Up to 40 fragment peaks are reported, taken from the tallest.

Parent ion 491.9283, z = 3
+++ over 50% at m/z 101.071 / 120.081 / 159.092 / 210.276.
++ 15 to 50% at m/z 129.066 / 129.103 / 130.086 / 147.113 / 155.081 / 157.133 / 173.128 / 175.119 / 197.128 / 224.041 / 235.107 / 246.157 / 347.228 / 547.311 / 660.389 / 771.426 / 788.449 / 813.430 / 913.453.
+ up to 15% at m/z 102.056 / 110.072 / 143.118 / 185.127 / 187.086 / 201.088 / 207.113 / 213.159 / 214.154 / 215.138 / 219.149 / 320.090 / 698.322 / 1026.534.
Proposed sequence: GAAWNSVQIAESLK
P(correct): 0.90
Modified residues: none; Calculated mass: 1472.7623 Da; Precursor mass error: +0.5 ppm; Bonds covered: 6 of 13; Taxon: Bacillus subtilis; Observed mass: 1472.763 Da; Order taken from the database: G1-A2, A3-V7, A10-E11, S12-L13
Peak assignments: [(147.113, "y1"), (347.228, "y3"), (547.311, "y5"), (660.389, "y6"), (788.449, "y7"), (129.066, "b2"), (129.103, "y1-H2O"), (130.086, "y1-NH3"), (771.426, "y7-NH3"), (101.071, "a2"), (157.133, "int(IA-CO)"), (185.127, "int(IA)"), (201.088, "int(AE)"), (102.056, "imm E"), (159.092, "imm W")]

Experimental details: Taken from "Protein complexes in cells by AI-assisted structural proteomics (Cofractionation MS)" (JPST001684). Sample species: Bacillus subtilis subsp. subtilis str. 168. Recorded for this sample: strain: 168. Protease for the digest: trypsin. These spectra were measured on Q Exactive.